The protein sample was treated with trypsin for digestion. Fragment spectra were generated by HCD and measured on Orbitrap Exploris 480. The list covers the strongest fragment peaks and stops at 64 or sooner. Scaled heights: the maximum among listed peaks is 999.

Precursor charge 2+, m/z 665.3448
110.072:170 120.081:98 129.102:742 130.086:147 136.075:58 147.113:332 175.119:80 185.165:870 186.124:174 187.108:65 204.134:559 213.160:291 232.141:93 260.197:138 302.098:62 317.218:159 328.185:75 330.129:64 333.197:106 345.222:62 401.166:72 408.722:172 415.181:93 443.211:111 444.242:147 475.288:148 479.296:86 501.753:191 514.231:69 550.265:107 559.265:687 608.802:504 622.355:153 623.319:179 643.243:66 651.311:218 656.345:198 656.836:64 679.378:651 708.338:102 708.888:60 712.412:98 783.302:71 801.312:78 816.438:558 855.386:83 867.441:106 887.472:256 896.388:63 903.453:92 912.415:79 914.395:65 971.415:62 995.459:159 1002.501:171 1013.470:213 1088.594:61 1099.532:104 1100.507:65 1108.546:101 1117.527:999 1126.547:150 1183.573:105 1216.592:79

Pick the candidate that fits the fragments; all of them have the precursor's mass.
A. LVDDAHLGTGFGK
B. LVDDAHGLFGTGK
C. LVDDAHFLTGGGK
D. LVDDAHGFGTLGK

Answer: D

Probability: 99%
Peak identities: 110.072 is immonium H, 120.081 is immonium F, 129.102 is y1-H2O, 130.086 is y1-NH3, 147.113 is y1, 185.165 is a2, 186.124 is y2-H2O, 187.108 is y2-NH3, 204.134 is y2, 213.160 is b2, 302.098 is internal-DDA, 317.218 is y3, 328.185 is b3, 330.129 is internal-VDD, 401.166 is internal-VDDA, 408.722 is y8^2+, 443.211 is b4, 444.242 is y9^2+, 475.288 is y5, 501.753 is y10^2+, 550.265 is y11-H2O^2+, 559.265 is y11^2+, 608.802 is y12^2+, 622.355 is y6, 623.319 is a6, 651.311 is b6, 656.345 is precursor-H2O^2+, 656.836 is precursor-NH3^2+, 679.378 is y7, 708.338 is b7, 816.438 is y8, 887.472 is y9, 912.415 is b9, 995.459 is b10-H2O, 1002.501 is y10, 1013.470 is b10, 1100.507 is y11-NH3, 1108.546 is b11-H2O, 1117.527 is y11, 1126.547 is b11, 1183.573 is b12, 1216.592 is y12